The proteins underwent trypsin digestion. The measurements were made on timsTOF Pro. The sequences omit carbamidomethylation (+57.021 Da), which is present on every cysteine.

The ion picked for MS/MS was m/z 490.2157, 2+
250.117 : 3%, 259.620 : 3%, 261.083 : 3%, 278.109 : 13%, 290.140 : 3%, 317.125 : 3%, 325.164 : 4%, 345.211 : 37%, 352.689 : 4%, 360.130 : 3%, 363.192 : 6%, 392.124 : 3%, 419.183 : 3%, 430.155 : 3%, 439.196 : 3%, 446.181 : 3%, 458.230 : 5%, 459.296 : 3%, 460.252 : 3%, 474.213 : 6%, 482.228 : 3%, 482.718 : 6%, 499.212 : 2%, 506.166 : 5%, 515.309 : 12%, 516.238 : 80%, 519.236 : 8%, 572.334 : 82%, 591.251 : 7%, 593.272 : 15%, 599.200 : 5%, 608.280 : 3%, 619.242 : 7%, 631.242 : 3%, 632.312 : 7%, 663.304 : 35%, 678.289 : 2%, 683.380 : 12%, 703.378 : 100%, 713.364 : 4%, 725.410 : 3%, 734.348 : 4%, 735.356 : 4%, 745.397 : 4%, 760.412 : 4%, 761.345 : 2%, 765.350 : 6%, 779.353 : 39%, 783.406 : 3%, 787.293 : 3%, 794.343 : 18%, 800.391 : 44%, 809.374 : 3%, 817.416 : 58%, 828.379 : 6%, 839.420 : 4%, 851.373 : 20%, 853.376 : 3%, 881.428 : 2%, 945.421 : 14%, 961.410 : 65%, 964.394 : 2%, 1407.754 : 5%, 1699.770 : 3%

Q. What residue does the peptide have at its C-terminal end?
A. Arginine, R.

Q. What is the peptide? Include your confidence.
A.
* QGMFPEDR - very high, 99%

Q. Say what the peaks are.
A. 290.140 [y2]; 317.125 [b3]; 419.183 [y3]; 446.181 [b4-H2O]; 499.212 [y4-NH3]; 516.238 [y4]; 663.304 [y5]; 794.343 [y6]

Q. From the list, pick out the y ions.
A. y2, y3, y4, y5 and y6.

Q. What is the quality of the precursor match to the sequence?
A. The calculated m/z is 490.2187, so the error is -6.2 ppm.